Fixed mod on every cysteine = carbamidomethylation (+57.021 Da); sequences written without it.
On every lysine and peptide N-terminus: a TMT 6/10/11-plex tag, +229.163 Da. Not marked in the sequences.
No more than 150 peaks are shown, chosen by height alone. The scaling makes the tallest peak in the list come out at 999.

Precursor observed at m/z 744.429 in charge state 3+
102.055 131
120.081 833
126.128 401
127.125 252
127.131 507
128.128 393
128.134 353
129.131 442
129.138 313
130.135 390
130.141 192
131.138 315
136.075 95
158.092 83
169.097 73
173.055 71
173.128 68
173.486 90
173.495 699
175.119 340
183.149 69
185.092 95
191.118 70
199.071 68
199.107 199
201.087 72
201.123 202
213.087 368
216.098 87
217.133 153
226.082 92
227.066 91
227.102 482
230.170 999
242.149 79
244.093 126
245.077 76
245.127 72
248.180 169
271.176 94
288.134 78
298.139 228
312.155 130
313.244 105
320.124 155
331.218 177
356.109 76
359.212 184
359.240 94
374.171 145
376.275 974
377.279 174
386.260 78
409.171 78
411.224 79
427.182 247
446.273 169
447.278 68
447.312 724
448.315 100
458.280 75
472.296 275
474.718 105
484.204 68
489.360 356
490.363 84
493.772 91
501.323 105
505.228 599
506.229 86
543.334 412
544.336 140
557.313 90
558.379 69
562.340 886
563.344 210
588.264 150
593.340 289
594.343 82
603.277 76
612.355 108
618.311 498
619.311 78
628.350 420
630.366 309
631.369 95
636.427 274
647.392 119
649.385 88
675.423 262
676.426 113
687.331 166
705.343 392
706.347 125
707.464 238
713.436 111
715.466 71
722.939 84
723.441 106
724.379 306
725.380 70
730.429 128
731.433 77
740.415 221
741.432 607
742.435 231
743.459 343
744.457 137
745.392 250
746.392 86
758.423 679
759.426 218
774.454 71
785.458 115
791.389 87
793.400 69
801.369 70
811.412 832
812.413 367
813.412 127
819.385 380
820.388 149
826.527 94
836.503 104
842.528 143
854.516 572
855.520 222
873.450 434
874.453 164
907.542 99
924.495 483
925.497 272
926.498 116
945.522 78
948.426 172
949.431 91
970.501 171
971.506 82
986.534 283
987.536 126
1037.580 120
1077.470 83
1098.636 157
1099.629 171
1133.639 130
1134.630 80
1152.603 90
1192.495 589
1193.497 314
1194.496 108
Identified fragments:
376.28 y1 +K
489.36 y2 +L
636.43 y3 +F
707.46 y4 +A
836.50 y5 +E
907.54 y6 +A
1133.64 y8 +PE
331.22 b1 +T
557.31 b3 +PE
628.35 b4 +A
741.43 b5 +L
854.52 b6 +L
1098.64 b8 +PF
713.44 a5
826.53 a6
298.14 int. PEA
374.17 int. FPE
411.22 int. PEAL
427.18 int. PEAE
102.06 Imm-E
120.08 Imm-F
230.17 cleaved tag
126.13 reporter ion
127.13 reporter ion
127.13 reporter ion
128.13 reporter ion
128.13 reporter ion
129.13 reporter ion
129.14 reporter ion
130.14 reporter ion
130.14 reporter ion
131.14 reporter ion
377.28 y1 isotope
490.36 y2 isotope
742.44 b5 isotope
855.52 b6 isotope
Peptide candidates:
* TPEALLPFPEAEAFLK, probability 0.99
Modified residues: only the fixed ones; Intensity explained: 35%; Cleavages seen: 12 of 15; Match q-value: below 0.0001; Measured neutral mass: 2230.265 Da; Order not fixed by the main ion series: P2-E3, P7-F8, P9-E10
Probable co-eluting peptide: CDLSNEEDILSMFSAIR/3 at m/z 743.70, with y1 175.12, y3 359.24, y4 446.27, b2 505.23, y5 593.34, b3 618.31, b4 705.34, y6 724.38, y7 811.41, b5 819.39, y8 924.50, b6 948.43, y9 1037.58, b7 1077.47, y10 1152.60, b8 1192.50

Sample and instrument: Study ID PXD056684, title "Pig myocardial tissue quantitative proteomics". The sample comes from Sus scrofa domesticus. Experimental condition: strain: Large White; material: myocardial tissue. The digestion used trypsin. Instrument = Orbitrap Fusion; fragmentation = HCD.